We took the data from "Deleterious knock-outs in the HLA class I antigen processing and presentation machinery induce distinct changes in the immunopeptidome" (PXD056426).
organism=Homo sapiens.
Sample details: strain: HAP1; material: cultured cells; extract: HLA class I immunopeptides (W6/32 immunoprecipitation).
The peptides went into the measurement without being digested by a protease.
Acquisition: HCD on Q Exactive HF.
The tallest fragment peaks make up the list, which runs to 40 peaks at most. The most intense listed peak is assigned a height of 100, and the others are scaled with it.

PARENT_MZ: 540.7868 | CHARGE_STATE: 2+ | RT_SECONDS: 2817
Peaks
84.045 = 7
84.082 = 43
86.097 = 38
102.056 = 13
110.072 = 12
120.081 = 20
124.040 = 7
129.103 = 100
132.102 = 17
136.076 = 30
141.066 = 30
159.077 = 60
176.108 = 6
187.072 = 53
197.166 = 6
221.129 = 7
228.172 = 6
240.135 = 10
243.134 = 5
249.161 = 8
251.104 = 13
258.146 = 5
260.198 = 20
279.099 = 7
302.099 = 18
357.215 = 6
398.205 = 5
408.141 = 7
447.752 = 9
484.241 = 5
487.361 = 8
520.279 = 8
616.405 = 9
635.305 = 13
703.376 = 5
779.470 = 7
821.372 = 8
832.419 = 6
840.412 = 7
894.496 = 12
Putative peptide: GEDYEKVKL
Confidence in the match: 99%
Mods: none; Formula: C48H77N11O17; Explained intensity: 63%; Backbone bonds with an ion: 6 of 8; Protein's organism: Homo sapiens; Neutral mass: 1079.559 Da
Annotated peaks: 159.077 = a2, 187.072 = b2, 84.082 = immonium K-17, 86.097 = immonium L/I, 136.076 = immonium Y, 260.198 = y2, 302.099 = b3, 132.102 = y1, 251.104 = int(DY-28), 102.056 = immonium E, 894.496 = y7, 240.135 = int(EK-18), 616.405 = y5, 447.752 = y7^2, 821.372 = b7, 487.361 = y4, 520.279 = int(YEKV), 408.141 = int(EDY), 279.099 = int(DY), 779.470 = y6, 84.045 = immonium E-18, 228.172 = int(KV), 357.215 = int(EKV), 258.146 = int(EK)